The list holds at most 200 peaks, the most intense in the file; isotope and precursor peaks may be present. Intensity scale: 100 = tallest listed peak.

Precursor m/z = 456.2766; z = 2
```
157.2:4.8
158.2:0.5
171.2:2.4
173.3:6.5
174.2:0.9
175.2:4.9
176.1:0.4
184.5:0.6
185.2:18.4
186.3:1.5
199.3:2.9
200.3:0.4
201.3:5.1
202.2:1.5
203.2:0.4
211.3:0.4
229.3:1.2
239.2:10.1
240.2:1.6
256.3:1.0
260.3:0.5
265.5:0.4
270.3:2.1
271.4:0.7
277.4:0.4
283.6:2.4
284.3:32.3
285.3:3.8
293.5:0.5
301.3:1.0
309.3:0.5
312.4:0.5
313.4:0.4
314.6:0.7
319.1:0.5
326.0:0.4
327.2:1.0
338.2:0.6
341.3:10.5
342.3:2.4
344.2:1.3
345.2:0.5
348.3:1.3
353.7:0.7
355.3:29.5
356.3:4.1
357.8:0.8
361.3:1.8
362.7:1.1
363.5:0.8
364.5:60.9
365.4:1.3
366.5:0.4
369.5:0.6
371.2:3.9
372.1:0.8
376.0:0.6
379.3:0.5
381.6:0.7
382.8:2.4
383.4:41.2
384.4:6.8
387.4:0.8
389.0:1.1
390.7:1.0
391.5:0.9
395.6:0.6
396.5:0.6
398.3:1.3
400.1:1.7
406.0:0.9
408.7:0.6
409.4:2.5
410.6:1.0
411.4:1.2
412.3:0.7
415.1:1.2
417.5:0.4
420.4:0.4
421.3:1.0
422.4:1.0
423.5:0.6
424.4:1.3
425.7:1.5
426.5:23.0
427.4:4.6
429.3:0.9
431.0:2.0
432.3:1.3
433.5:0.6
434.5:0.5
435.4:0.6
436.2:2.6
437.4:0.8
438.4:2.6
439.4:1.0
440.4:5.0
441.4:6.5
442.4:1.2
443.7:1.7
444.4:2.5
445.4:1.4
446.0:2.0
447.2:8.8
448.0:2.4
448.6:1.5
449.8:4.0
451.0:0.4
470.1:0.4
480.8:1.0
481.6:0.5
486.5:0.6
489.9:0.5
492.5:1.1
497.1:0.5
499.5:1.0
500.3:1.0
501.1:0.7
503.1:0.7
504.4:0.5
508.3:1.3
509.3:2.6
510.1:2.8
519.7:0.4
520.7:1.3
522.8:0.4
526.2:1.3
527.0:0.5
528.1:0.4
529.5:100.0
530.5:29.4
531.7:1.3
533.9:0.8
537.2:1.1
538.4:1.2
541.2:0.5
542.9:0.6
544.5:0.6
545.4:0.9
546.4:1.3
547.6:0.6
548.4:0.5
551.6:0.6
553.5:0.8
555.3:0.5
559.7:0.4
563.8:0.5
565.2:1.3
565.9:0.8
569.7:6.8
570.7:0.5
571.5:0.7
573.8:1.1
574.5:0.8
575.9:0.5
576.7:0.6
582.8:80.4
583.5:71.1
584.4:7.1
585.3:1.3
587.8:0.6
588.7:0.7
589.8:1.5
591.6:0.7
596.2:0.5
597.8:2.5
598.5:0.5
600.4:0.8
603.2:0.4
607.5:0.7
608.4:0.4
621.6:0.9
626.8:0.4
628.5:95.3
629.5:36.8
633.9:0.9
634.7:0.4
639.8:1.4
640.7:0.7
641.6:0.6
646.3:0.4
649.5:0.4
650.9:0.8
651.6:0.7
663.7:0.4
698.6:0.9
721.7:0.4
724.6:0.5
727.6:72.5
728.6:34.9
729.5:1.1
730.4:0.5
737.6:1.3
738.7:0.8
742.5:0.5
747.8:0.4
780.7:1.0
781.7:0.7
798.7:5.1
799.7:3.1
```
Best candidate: LAVVAPWR
Est. probability: 0.99
Modifications: none | Chemical formula: C44H70N12O9 | Measured neutral mass: 910.539 Da
Peak identities:
m/z 175.2: y1 +R
m/z 529.5: y4 +APW
m/z 628.5: y5 +V
m/z 727.6: y6 +V
m/z 364.5: y6^2
m/z 798.7: y7 +A
m/z 185.2: b2 +LA
m/z 284.3: b3 +V
m/z 383.4: b4 +V
m/z 440.4: y3-H2O
m/z 441.4: y3-NH3
m/z 426.5: a5
m/z 447.2: p-H2O^2
m/z 384.4: b4 iso1
m/z 442.4: y3-NH3 iso1
m/z 530.5: y4 iso1
m/z 629.5: y5 iso1
m/z 728.6: y6 iso1
m/z 799.7: y7 iso1

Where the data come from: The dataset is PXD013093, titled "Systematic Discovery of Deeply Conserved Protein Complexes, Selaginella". The analysed material came from Selaginella moellendorffii. The sample: run type: fraction series; material: green tissue; extract: native protein extract, size exclusion chromatography; fraction: SEC fraction 20. Enzymatic digestion was performed using trypsin. MS used: Orbitrap Fusion Lumos. Fragment masses are of low resolution, good to about 0.5 m/z.